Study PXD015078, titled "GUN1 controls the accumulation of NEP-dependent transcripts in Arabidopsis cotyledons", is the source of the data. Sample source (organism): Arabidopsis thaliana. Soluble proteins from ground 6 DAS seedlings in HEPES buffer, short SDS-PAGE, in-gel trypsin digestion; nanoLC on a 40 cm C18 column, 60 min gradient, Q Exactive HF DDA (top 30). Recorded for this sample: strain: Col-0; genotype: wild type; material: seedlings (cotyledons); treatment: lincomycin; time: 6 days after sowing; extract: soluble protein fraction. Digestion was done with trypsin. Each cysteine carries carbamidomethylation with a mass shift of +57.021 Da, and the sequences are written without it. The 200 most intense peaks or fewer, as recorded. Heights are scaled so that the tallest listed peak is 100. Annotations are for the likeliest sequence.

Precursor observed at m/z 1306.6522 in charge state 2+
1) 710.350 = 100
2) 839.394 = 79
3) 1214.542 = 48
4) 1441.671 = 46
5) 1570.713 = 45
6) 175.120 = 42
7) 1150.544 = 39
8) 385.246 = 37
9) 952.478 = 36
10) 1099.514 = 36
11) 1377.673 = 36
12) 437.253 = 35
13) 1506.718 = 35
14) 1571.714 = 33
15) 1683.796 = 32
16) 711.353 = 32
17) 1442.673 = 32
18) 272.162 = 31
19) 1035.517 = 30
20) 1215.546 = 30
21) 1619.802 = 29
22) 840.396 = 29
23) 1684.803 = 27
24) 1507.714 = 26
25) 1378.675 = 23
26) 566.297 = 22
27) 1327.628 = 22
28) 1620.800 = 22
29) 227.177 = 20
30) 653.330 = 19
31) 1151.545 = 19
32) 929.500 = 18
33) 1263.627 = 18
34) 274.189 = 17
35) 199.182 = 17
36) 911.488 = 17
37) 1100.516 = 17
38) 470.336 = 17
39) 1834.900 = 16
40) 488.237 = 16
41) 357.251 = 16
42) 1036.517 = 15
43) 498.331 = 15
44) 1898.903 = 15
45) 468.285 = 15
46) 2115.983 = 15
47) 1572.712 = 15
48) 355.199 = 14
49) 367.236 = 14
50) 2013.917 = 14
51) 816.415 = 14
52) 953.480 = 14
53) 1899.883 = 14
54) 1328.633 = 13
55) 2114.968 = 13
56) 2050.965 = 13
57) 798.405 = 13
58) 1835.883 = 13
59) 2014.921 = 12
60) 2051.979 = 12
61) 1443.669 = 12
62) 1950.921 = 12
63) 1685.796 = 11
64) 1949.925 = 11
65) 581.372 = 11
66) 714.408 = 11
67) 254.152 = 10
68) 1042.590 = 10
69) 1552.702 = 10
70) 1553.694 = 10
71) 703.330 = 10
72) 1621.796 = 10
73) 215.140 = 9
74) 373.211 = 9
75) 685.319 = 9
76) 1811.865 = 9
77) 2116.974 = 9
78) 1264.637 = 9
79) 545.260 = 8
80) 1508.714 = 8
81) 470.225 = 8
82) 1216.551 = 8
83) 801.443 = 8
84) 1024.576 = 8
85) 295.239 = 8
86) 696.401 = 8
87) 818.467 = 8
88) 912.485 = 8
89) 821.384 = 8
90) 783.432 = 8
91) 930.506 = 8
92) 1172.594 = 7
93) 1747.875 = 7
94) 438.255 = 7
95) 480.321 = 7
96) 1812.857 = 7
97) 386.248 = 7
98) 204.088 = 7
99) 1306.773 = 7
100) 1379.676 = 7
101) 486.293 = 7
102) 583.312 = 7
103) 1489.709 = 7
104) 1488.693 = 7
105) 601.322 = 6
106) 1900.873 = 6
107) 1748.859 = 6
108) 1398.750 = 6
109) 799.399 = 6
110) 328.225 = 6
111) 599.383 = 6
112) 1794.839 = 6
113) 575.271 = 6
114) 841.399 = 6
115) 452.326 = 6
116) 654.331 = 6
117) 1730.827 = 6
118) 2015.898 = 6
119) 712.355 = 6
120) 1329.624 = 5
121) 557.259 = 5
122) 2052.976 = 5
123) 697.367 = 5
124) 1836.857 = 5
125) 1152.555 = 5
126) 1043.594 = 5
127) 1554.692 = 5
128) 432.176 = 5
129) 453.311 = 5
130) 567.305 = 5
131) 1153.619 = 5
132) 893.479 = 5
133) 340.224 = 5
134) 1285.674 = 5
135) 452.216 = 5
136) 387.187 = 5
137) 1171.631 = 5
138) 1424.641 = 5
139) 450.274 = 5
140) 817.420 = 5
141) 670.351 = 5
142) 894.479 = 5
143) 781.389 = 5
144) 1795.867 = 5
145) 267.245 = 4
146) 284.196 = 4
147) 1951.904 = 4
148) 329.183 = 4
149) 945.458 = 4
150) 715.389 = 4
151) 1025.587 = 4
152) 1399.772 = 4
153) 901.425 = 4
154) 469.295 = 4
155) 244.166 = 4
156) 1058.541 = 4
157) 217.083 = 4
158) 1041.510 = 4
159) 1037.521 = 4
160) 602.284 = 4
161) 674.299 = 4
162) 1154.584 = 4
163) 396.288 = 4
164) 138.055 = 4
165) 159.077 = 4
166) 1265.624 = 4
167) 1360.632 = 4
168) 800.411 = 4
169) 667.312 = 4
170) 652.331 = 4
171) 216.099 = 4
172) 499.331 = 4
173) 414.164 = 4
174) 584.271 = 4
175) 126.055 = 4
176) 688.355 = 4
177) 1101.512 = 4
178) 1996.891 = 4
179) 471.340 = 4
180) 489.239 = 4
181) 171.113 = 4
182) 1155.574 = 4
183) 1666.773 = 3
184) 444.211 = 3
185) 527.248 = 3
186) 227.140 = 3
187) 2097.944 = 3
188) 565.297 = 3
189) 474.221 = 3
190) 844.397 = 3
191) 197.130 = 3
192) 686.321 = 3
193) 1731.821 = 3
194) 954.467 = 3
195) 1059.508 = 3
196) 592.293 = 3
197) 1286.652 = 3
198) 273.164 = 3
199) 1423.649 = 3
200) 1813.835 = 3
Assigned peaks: 175.120 (y1) | 274.189 (y2) | 437.253 (y3) | 566.297 (y4) | 653.330 (y5) | 710.350 (y6) | 839.394 (y7) | 952.478 (y8) | 1099.514 (y9) | 1214.542 (y10) | 1327.628 (y11) | 1441.671 (y12) | 1570.713 (y13) | 1683.796 (y14) | 1811.865 (y15) | 1898.903 (y16) | 2013.917 (y17) | 2114.968 (y18) | 227.177 (b2) | 328.225 (b3) | 385.246 (b4) | 498.331 (b5) | 599.383 (b6) | 714.408 (b7) | 801.443 (b8) | 929.500 (b9) | 1042.590 (b10) | 1171.631 (b11) | 1285.674 (b12) | 1398.750 (b13) | 821.384 (y7-H2O) | 1035.517 (y9-CH4SO) | 1150.544 (y10-CH4SO) | 1263.627 (y11-CH4SO) | 1377.673 (y12-CH4SO) | 1423.649 (y12-H2O) | 1424.641 (y12-NH3) | 1506.718 (y13-CH4SO) | 1552.702 (y13-H2O) | 1619.802 (y14-CH4SO) | 1666.773 (y14-NH3) | 1794.839 (y15-NH3) | 1834.900 (y16-CH4SO) | 1949.925 (y17-CH4SO) | 1996.891 (y17-NH3) | 2050.965 (y18-CH4SO) | 2097.944 (y18-NH3) | 367.236 (b4-H2O) | 480.321 (b5-H2O) | 581.372 (b6-H2O) | 696.401 (b7-H2O) | 783.432 (b8-H2O) | 911.488 (b9-H2O) | 1024.576 (b10-H2O) | 1153.619 (b11-H2O) | 199.182 (a2) | 357.251 (a4) | 470.336 (a5) | 159.077 (internal-TG) | 171.113 (internal-GL) | 197.130 (internal-LT-H2O) | 215.140 (internal-LT) | 216.099 (internal-SQ) | 217.083 (internal-TD) | 254.152 (internal-LTG-H2O) | 272.162 (internal-LTG) | 329.183 (internal-SQL) | 373.211 (internal-TGLT) | 387.187 (internal-GLTD) | 432.176 (internal-TDSQ) | 444.211 (internal-DSQL) | 489.239 (internal-LDM[+15.9949]I) | 273.164 (internal-LTG M+1) | 386.248 (b4 M+1) | 438.255 (y3 M+1) | 471.340 (a5 M+1) | 499.331 (b5 M+1) | 567.305 (y4 M+1) | 654.331 (y5 M+1) | 711.353 (y6 M+1) | 712.355 (y6 M+2) | 840.396 (y7 M+1) | 841.399 (y7 M+2) | 912.485 (b9-H2O M+1) | 930.506 (b9 M+1) | 953.480 (y8 M+1) | 1025.587 (b10-H2O M+1) | 1036.517 (y9-CH4SO M+1) | 1037.521 (y9-CH4SO M+2) | 1043.594 (b10 M+1) | 1100.516 (y9 M+1) | 1101.512 (y9 M+2) | 1151.545 (y10-CH4SO M+1) | 1152.555 (y10-CH4SO M+2) | 1215.546 (y10 M+1) | 1216.551 (y10 M+2) | 1264.637 (y11-CH4SO M+1) | 1328.633 (y11 M+1) | 1378.675 (y12-CH4SO M+1) | 1379.676 (y12-CH4SO M+2) | 1442.673 (y12 M+1) | 1443.669 (y12 M+2) | 1507.714 (y13-CH4SO M+1) | 1508.714 (y13-CH4SO M+2) | 1553.694 (y13-H2O M+1) | 1554.692 (y13-H2O M+2) | 1571.714 (y13 M+1) | 1572.712 (y13 M+2) | 1620.800 (y14-CH4SO M+1) | 1621.796 (y14-CH4SO M+2) | 1684.803 (y14 M+1) | 1685.796 (y14 M+2) | 1812.857 (y15 M+1) | 1950.921 (y17-CH4SO M+1) | 2014.921 (y17 M+1) | 2051.979 (y18-CH4SO M+1) | 2052.976 (y18-CH4SO M+2) | 2115.983 (y18 M+1) | 2116.974 (y18 M+2)
Peptide: ILTGLTDSQLENLDM[+15.9949]IEGSEYVR [99%]
Elemental formula: C111H182N28O42S; Error: +8.1 ppm; Matched intensity: 80%; Cleavages seen: 21 of 22; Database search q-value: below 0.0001